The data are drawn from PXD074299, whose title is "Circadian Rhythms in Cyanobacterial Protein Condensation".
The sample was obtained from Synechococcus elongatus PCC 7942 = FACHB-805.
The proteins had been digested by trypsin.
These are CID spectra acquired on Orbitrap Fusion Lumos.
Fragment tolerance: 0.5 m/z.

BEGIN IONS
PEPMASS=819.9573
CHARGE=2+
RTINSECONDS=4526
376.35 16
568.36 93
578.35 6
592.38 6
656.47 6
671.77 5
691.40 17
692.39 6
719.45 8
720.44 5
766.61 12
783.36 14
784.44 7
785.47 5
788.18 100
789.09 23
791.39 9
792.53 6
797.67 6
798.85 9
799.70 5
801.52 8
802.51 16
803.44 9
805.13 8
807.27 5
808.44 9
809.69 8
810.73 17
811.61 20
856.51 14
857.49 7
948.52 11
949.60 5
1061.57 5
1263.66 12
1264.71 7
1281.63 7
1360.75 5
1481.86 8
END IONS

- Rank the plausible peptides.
  [TMT6plex]-QSFVQELSDK[TMT6plex] - 0.99

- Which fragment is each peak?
  y1 = 376.35, y3 = 578.35, b3 = 592.38, y4 or b4 = 691.40, a5 = 791.39, b5-H2O = 801.52, b5-NH3 or y5-H2O = 802.51, prec-H2O^2 = 810.73, y6 or b6 = 948.52, b7 = 1061.57, b9 = 1263.66, y9 = 1281.63

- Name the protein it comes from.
  Protochlorophyllide reductase (SEA0022, Q935X4), residues 292 to 301; it is shared, with other genes numbering 1.

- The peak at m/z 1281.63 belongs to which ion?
  Ion: y9. m/z: 1281.63. Corresponds to the last 9 residues (SFVQELSDK), charge 1+.

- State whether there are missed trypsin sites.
  Count: 0.